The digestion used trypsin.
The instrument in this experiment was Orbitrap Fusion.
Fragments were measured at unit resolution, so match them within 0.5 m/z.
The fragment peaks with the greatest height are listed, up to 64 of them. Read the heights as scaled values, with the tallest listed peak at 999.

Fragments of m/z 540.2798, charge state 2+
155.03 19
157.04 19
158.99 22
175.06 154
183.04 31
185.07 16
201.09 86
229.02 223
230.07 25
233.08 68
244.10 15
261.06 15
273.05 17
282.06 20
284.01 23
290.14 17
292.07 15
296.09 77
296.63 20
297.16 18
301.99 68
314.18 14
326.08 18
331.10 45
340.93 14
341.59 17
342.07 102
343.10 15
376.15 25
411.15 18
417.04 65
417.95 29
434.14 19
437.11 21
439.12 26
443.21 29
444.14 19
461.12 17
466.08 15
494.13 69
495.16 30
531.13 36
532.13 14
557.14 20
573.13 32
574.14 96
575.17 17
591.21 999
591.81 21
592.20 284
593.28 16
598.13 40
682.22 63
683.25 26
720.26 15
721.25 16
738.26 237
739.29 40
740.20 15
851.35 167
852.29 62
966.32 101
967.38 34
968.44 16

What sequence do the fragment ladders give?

Precursor record: m/z 540.2798 | charge 2+ | neutral mass 1078.545 Da.

y ions in order from the C-terminus, measured from water plus a proton (19.018):
y1 175.06: +156.04 = R
y3 437.11: +262.05 = maybe D + F, or D + M(+15.99), or M + M, or V + Y; order not shown
y4 494.13: +57.02 = G
y5 591.21: +97.08 = P
y6 738.26: +147.05 = F
y7 851.35: +113.09 = L/I
y8 966.32: +114.97 = D
MH+ minus the last y ion: 113.23 = L/I

Beginning at a proton (1.007), read the b ions from the N-terminus:
b2 229.02: +228.01 = maybe D + L/I, or E + V, or M + P, or N + N; order not shown
b3 342.07: +113.05 = L/I

Partial sequence: LDLFPG<262.05>R. L = Leu or Ile.

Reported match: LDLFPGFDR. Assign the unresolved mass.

- FD: calculated 262.095, observed 262.05
Peptide mass: 1078.545 Da (calculated).

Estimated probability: 0.99
Labelled peaks:
y5 591.21
y6 738.26
b2 229.02
y7 851.35
y1 175.06
b3 342.07
y8 966.32
y5-17 574.14
a2 201.09
y5^2 296.09
y4 494.13
y7 iso1 852.29
y6 iso1 739.29
y8 iso1 967.38
y5-18 573.13
y4 iso1 495.16
y3 437.11
y5-17 iso1 575.17